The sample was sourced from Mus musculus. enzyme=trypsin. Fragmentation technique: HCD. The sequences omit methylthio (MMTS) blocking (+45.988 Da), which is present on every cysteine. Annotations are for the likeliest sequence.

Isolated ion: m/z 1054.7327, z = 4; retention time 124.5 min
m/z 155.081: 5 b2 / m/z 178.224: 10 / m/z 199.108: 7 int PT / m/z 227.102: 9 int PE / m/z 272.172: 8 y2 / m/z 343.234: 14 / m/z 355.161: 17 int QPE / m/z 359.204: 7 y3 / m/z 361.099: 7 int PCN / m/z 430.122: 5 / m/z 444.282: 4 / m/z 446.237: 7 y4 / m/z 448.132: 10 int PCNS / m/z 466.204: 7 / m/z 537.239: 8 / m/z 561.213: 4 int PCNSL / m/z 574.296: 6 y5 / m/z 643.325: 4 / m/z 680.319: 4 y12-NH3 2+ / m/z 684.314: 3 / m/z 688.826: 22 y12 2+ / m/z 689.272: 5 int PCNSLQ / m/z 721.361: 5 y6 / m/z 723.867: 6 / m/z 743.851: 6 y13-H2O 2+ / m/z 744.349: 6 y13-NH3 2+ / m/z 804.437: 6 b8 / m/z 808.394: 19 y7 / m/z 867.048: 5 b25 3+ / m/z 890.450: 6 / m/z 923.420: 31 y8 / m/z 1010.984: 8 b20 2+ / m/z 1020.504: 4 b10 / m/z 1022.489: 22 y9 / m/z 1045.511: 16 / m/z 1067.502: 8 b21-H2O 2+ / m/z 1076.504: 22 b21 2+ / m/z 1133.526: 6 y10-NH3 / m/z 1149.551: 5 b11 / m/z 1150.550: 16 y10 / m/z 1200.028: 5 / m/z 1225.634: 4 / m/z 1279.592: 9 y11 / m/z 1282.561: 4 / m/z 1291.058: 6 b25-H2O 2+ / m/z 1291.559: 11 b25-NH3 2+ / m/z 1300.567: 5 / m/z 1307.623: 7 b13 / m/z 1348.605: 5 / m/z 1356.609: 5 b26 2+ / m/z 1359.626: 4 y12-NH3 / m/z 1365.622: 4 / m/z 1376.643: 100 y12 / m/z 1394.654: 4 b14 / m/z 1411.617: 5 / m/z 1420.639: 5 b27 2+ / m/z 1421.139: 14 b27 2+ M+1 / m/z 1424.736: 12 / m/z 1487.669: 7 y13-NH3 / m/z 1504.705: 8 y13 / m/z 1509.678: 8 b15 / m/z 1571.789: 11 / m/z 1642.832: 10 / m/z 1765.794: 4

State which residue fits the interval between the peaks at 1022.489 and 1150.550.
A gap of 128.061 fits glutamine (Q), residue mass 128.059.

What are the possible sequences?
1. GPIQTLGHTDESASDKGPTQMPCNSLQPEQVDSFQSSPR: 0.99